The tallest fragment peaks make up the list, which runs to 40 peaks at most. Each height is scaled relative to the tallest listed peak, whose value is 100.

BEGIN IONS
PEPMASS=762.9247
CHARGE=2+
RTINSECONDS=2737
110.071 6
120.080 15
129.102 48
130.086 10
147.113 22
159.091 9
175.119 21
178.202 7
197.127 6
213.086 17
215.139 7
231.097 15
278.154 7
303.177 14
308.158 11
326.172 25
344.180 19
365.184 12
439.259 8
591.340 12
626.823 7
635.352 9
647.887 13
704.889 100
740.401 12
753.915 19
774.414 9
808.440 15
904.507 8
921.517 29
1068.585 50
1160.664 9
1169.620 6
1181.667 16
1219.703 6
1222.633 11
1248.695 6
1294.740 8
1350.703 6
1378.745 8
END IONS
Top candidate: ETLLFLSRSISMK (99%)
Formula: C68H117N17O20S; Calculated mass: 1523.8382 Da; Precursor error: -2.2 ppm; Intensity explained: 61%; Neutral mass: 1523.835 Da
Fragment matches: [(147.113, "y1"), (278.154, "y2"), (365.184, "y3"), (808.440, "y7"), (921.517, "y8"), (1068.585, "y9"), (1181.667, "y10"), (591.340, "y10++"), (1294.740, "y11"), (647.887, "y11++"), (231.097, "b2"), (344.180, "b3"), (1160.664, "b10"), (1378.745, "b12"), (129.102, "y1-H2O"), (130.086, "y1-NH3"), (213.086, "b2-H2O"), (326.172, "b3-H2O"), (439.259, "b4-H2O"), (753.915, "parent-H2O++"), (197.127, "TL-H2O internal"), (215.139, "TL internal"), (120.080, "immonium F")]

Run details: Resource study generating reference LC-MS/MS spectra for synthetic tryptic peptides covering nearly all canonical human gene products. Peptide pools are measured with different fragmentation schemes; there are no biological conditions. Note that fragmentation was by HCD. Source: synthetic peptides.